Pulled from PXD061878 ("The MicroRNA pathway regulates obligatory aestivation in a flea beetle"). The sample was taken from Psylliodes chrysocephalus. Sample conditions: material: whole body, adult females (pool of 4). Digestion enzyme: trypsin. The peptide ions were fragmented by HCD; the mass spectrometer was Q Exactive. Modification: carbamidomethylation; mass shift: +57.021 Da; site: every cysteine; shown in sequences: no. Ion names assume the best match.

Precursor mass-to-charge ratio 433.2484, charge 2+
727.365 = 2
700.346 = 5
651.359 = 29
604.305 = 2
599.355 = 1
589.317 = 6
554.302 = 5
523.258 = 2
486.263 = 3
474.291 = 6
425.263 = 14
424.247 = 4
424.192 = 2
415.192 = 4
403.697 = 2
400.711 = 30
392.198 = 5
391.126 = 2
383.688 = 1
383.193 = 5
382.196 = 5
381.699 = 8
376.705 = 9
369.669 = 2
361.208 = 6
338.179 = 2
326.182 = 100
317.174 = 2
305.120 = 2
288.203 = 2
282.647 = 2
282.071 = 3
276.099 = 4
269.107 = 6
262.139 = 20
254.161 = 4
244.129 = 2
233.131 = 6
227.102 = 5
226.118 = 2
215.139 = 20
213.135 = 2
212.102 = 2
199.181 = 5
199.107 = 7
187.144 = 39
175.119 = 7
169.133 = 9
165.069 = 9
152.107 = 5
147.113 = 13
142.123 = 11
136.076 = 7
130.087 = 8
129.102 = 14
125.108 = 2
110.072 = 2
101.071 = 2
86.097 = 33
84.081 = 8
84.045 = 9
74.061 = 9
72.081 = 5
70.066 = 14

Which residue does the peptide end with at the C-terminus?
Arginine [R].

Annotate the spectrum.
70.066 imm(P), 74.061 imm(T), 84.045 imm(E-H2O), 86.097 imm(L/I), 110.072 imm(H), 175.119 y1, 187.144 a2, 199.107 TP internal, 215.139 b2, 227.102 PE internal, 288.203 y2, 317.174 y5-H2O++, 326.182 y5++, 376.705 y6++, 424.247 p-H2O++, 425.263 y3, 554.302 y4, 651.359 y5

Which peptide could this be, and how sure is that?
LTPEHLR
Assignment confidence: 0.99
Further peaks fit a co-eluting peptide: M[Oxidation]QDLVDK [z=2] - 147.113 y1, 262.139 y2, 276.099 b2, 361.208 y3, 391.126 b3, 474.291 y4, 589.317 y5